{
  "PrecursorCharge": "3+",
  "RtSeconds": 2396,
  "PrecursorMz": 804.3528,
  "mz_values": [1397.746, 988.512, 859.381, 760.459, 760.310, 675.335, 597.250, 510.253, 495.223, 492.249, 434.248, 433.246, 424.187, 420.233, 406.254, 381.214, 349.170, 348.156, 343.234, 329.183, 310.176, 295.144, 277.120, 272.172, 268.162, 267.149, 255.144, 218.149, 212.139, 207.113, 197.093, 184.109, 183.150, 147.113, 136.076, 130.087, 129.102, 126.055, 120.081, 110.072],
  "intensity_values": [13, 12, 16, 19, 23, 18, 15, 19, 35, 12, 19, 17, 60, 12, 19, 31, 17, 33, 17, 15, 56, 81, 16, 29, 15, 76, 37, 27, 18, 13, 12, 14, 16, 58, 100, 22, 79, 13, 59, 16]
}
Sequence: HIDC[+57.0215]AYVYQNEDEVGDGVEAK (very likely, 90%)
Mods: carbamidomethylation on C4
Formula: C102H151N27O39S
Theoretical neutral mass: 2410.0383 Da
Intensity explained: 33%
Backbone bonds with an ion: 6 of 20
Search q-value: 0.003
Organism: Drosophila melanogaster
Neutral mass: 2410.037 Da
Residues the ladder does not order: H1-A5, Y8-V14, G15-E19
Labelled peaks:
mz,ion
147.11,y1 +K
218.15,y2 +A
675.34,y7
597.25,b5
760.31,b6 +Y
859.38,b7 +V
129.10,y1-H2O
130.09,y1-NH3
329.18,y3-H2O
110.07,imm. H
136.08,imm. Y

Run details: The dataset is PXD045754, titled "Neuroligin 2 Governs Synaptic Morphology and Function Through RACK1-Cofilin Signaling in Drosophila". Material from Drosophila melanogaster was analysed. The sample: extract: affinity pull-down. Proteins were digested with trypsin. Peptides were fragmented with HCD and the spectra were recorded on Q Exactive.